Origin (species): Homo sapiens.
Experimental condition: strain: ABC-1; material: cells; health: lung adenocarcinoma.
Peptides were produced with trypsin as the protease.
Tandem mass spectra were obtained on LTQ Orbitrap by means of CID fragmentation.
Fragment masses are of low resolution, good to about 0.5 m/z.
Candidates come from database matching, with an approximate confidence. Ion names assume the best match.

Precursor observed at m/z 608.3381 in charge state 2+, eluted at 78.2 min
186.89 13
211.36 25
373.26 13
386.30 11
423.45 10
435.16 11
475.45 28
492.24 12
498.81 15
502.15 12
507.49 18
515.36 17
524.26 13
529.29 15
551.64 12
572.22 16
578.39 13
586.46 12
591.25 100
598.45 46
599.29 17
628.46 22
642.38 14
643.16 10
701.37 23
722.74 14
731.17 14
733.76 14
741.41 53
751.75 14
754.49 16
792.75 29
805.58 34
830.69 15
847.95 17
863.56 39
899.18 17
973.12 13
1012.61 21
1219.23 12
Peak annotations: 475.45 [y5], 701.37 [y7 +LI], 830.69 [y8 +E], 386.30 [b4], 515.36 [b5 +E], 628.46 [b6 +L], 741.41 [b7 +I], 1012.61 [b10 +GTL]
Proposed peptide: QSLGELIGTLNA, high, 98%
Modifications: none
Formula: C52H90N14O19
Share of listed intensity explained: 23%
Bond coverage: 5 of 11
Source protein: Triosephosphate isomerase (TPI1, P60174)
Taxon: Homo sapiens
Neutral mass: 1214.662 Da
Cleavage: one end was not made by the enzyme